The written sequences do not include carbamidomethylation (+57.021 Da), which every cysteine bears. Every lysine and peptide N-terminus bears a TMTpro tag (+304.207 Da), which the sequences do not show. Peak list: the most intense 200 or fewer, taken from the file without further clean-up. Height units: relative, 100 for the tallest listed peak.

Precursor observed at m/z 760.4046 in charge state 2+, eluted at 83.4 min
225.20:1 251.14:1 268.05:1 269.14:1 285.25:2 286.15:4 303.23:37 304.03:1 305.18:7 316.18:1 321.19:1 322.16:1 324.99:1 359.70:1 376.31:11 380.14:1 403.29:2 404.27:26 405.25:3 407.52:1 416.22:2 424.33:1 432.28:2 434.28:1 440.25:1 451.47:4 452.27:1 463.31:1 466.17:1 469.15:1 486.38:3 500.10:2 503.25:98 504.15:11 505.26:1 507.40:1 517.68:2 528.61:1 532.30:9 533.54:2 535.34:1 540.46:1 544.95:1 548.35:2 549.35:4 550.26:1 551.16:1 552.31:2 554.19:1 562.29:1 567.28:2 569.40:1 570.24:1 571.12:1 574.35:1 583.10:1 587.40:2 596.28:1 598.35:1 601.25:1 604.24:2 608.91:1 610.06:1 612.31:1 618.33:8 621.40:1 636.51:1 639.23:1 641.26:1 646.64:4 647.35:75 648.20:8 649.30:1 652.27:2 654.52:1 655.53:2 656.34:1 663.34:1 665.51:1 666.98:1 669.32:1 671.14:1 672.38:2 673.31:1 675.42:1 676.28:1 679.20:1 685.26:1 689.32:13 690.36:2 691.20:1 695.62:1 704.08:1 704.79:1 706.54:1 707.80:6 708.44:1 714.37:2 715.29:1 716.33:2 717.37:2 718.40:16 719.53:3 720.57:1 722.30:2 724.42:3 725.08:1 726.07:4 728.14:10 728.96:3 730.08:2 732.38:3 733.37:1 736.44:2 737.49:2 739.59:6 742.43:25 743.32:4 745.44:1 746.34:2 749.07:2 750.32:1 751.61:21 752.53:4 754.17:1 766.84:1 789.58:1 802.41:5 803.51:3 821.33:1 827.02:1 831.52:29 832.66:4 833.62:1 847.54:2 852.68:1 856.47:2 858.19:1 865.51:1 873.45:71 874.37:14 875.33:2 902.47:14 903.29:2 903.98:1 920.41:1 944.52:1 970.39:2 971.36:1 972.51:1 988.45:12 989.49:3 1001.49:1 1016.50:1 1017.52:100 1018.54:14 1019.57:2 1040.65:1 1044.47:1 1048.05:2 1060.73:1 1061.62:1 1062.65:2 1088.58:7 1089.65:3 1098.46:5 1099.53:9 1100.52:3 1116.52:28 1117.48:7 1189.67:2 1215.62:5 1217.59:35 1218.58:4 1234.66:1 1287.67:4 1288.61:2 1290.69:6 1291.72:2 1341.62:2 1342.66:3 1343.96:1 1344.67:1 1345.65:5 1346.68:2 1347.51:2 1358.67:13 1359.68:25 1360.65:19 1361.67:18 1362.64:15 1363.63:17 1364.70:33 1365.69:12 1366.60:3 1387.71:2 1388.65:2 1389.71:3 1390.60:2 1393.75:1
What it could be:
1. VQDAIADAEQR, 99%
PTMs: only the fixed ones | Formula: C57[13C]7H107N17[15N]2O23 | Calculated monoisotopic mass: 1518.7963 Da | Explained intensity: 62% | Cleavages seen: 10 of 10 | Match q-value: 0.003 | From protein: Keratin, type II cytoskeletal 2 epidermal (KRT2, P35908) | Protein positions: 420-430 | Residues the ladder does not order: none
Fragment assignments: 303.23: y2; 432.28: y3; 503.25: y4; 618.33: y5; 689.32: y6; 802.41: y7; 873.45: y8; 988.45: y9; 1116.52: y10; 404.27: b1; 532.30: b2; 647.35: b3; 718.40: b4; 831.52: b5; 902.47: b6; 1017.52: b7; 1088.58: b8; 1217.59: b9; 1345.65: b10; 285.25: y2-18; 286.15: y2-17; 1098.46: y10-18; 1099.53: y10-17; 376.31: a1; 751.61: parent-18(2+); 405.25: b1 iso1; 504.15: y4 iso1; 648.20: b3 iso1; 719.53: b4 iso1; 832.66: b5 iso1; 874.37: y8 iso1; 903.29: b6 iso1; 989.49: y9 iso1; 1018.54: b7 iso1; 1089.65: b8 iso1; 1100.52: y10-17 iso1; 1117.48: y10 iso1; 1218.58: b9 iso1; 1346.68: b10 iso1

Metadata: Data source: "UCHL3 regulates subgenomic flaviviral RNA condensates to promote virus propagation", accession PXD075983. The sample under study is from Homo sapiens. Sample details: strain: HEK293; material: streptavidin pulldown of cell lysate; extract: biotinylated proteins (BASU proximity labelling, streptavidin enrichment); mixed conditions: ZIKV sfRNA-BoxB or control RNA motif, Zika virus or mock infection. Protein cleavage by trypsin. Instrument used: Q Exactive HF. Fragmentation used: CID. The fragment scans are low resolution (about ±0.5 m/z).